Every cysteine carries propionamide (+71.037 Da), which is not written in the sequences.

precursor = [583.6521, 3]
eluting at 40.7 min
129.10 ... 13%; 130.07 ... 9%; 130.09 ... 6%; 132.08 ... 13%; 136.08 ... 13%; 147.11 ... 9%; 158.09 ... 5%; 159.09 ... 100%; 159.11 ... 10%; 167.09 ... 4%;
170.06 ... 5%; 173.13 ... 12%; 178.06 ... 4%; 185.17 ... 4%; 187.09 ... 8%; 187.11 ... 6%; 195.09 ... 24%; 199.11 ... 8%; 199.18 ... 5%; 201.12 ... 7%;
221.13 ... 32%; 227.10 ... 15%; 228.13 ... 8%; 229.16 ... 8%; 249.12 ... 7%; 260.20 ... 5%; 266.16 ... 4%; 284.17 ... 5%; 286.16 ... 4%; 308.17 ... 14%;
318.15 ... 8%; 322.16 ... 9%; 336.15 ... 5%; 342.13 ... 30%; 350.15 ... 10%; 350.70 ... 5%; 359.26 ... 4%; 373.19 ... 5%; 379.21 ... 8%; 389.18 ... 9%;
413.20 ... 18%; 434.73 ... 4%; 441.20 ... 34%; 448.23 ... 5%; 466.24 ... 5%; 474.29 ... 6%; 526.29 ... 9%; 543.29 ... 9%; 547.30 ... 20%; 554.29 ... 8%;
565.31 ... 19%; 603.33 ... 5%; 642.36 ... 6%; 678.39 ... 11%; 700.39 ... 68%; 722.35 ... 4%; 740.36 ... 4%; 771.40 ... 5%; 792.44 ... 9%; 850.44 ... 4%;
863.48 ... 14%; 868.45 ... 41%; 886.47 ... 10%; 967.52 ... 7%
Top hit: GHIASVLNAWPEDVIK
Estimated confidence: 99%
Close rivals: none found
Mass error: +5.0 ppm; Cleavages seen: 14 of 15; Protein match: NADP-dependent malic enzyme (ME1, P48163); Location: 131-146; Stretches of unproven order: G1-H2
Annotation: y1-H2O 129.10, y1-NH3 130.09, y1 147.11, imm W 159.09, SV-CO internal 159.11, a2 167.09, SV internal 187.11, b2 195.09, PE-CO internal 199.11, PE internal 227.10, LN internal 228.13, y2 260.20, b3 308.17, PED internal 342.13, y6++ 350.70, y3 359.26, b4 379.21, y7-H2O++ 434.73, PEDV internal 441.20, b5-H2O 448.23, b5 466.24, y4 474.29, b6-H2O 547.30, PEDVI internal 554.29, b6 565.31, y5 603.33, y11++ 642.36, b7 678.39, y6 700.39, b8 792.44, b9 863.48, y7-H2O 868.45, y7 886.47

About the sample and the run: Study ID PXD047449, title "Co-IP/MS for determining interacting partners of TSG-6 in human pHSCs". Sample organism: Homo sapiens. Conditions of this sample: material: primary hepatic stellate cells; treatment: vehicle (PBS); time: 1 h; extract: anti-His tag co-immunoprecipitation. The sample was digested using trypsin. The mass spectrometer used was Orbitrap Fusion, with HCD as the fragmentation method.